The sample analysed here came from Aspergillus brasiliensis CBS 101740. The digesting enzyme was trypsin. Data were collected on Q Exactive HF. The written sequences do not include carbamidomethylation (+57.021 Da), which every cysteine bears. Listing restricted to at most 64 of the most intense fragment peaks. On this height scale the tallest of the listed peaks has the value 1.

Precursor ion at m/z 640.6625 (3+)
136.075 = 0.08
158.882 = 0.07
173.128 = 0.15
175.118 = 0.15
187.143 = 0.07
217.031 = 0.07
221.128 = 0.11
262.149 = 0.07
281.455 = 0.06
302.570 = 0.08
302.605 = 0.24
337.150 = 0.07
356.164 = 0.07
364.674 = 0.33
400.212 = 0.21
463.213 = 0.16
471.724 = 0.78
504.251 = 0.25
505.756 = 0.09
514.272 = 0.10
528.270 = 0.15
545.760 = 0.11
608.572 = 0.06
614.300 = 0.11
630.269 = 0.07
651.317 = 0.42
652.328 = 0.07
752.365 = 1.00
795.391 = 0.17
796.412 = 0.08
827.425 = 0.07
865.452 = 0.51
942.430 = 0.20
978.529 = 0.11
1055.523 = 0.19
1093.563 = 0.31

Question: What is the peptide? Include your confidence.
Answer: KYQGHNVDIITFNQSR
Match probability: 99%

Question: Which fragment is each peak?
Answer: 175.118: y(1), 262.149: y(2), 504.251: y(4), 651.317: y(5), 752.365: y(6), 865.452: y(7), 978.529: y(8), 1093.563: y(9), 614.300: b(5), 364.674: b(6)(2+), 827.425: b(7), 942.430: b(8), 471.724: b(8)(2+), 1055.523: b(9), 528.270: b(9)(2+), 356.164: b(6)-17(2+), 463.213: b(8)-17(2+), 136.075: Imm-Y

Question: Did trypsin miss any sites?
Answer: The peptide has 1, after K1.